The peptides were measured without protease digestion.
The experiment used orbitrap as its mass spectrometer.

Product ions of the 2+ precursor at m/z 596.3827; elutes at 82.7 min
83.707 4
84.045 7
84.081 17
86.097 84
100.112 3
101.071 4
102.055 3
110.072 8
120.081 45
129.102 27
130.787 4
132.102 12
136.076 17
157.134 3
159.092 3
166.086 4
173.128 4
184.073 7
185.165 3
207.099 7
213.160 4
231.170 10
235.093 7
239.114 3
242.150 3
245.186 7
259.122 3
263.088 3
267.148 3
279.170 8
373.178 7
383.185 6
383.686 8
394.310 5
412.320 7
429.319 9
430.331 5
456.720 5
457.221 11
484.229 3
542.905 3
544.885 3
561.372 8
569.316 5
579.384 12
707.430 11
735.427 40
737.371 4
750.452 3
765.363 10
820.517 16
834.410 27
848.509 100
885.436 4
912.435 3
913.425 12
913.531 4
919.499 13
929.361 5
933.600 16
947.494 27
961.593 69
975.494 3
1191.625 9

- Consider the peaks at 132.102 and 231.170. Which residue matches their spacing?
  The two peaks differ by 99.068; this matches valine (V), residue mass 99.068.

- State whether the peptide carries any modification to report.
  No reportable modification.

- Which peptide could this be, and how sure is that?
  {"THIRNILIVL": 0.99}

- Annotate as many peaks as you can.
  86.097	Imm-L/I
110.072	Imm-H
132.102	y1
213.160	y2-H2O
231.170	y2
239.114	b2
707.430	a6
735.427	b6
820.517	a7
848.509	b7
933.600	a8
961.593	b8

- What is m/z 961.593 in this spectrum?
  m/z 961.593: b8, the first 8 residues (THIRNILI), charge 1+.

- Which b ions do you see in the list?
  b2, b6, b7 and b8.

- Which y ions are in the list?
  y1 and y2.

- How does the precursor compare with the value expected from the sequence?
  Error in ppm: +0.8 (calculated m/z 596.3822).